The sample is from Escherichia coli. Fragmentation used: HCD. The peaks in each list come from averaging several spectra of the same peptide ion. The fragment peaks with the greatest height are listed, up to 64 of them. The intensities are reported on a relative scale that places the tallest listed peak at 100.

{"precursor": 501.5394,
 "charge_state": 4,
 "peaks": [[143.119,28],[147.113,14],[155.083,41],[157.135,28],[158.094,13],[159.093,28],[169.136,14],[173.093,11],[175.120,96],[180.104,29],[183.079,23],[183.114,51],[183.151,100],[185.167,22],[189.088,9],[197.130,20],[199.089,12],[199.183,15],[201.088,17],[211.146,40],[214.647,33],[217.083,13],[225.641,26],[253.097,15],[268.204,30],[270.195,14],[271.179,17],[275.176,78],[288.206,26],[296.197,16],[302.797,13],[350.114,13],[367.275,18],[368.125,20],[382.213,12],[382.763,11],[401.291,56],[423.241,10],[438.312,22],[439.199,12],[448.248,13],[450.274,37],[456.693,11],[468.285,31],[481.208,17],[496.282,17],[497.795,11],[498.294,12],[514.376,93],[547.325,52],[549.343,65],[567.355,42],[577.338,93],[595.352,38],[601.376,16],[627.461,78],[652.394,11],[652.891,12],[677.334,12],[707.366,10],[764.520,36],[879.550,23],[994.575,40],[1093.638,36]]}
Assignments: 158.094 (y1-NH3), 173.093 (a2), 175.120 (y1), 183.079 (b2-H2O), 201.088 (b2), 270.195 (y2-H2O), 271.179 (y2-NH3), 288.206 (y2), 368.125 (int(DDH)), 382.763 (y6 2+), 401.291 (y3), 468.285 (y12 3+), 481.208 (int(DDHL)), 497.795 (y8 2+), 498.294 (y8 2+ M+1), 514.376 (y4), 547.325 (y9 2+), 595.352 (y10-NH3 2+), 627.461 (y5), 652.394 (y11 2+), 652.891 (y11 2+ M+1), 677.334 (int(PIVDDH)), 764.520 (y6), 879.550 (y7), 994.575 (y8), 1093.638 (y9)
Call: EAVM[+57.0215]IVPIVDDHLILIR
Chance of being right: 75%
Could also be: [+57.0215]-EAVMIVPIVDDHLILIR (20%)
From protein: ADP compounds hydrolase NudE (nudE, P45799) | Protein's organism: Escherichia coli